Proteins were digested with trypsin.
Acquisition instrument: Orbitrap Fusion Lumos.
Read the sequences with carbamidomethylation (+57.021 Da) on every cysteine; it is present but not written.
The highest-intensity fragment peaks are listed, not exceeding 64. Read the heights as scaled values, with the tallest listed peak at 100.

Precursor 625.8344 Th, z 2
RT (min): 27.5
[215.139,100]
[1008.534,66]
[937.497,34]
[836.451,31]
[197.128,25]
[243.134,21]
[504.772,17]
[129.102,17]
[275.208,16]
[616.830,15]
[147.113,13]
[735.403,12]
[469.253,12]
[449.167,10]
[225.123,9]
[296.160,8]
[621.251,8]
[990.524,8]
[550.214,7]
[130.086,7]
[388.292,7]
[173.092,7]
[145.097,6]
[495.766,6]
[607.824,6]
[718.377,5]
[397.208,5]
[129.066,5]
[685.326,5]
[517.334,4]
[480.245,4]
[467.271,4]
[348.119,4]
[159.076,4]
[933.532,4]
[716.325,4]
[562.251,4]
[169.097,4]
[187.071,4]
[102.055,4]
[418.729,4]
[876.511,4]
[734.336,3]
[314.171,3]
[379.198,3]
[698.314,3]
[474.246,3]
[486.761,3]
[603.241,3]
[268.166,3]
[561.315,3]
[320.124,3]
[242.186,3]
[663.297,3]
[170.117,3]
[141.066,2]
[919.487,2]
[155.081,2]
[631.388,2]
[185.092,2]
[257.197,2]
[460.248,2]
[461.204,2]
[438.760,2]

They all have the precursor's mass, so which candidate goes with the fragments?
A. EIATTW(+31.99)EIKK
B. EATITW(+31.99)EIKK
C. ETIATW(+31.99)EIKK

EIATTW(+31.99)EIKK (A).

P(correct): 0.90
Fragment matches: {"147.11": "y1", "275.21": "y2", "388.29": "y3", "517.33": "y4", "735.40": "y5", "836.45": "y6", "418.73": "y6^2", "937.50": "y7", "469.25": "y7^2", "1008.53": "y8", "504.77": "y8^2", "561.32": "y9^2", "243.13": "b2", "314.17": "b3", "734.34": "b6", "129.10": "y1-18", "130.09": "y1-17", "257.20": "y2-18", "718.38": "y5-17", "919.49": "y7-18", "460.25": "y7-18^2", "990.52": "y8-18", "495.77": "y8-18^2", "225.12": "b2-18", "296.16": "b3-18", "397.21": "b4-18", "716.33": "b6-18", "102.06": "a1", "215.14": "a2", "616.83": "precursor-18^2", "145.10": "internal AT-28", "155.08": "internal AT-18", "173.09": "internal AT", "242.19": "internal IK", "320.12": "internal TW(+31.99)", "348.12": "internal W(+31.99)E", "449.17": "internal TW(+31.99)E", "461.20": "internal W(+31.99)EI", "550.21": "internal TTW(+31.99)E", "562.25": "internal TW(+31.99)EI"}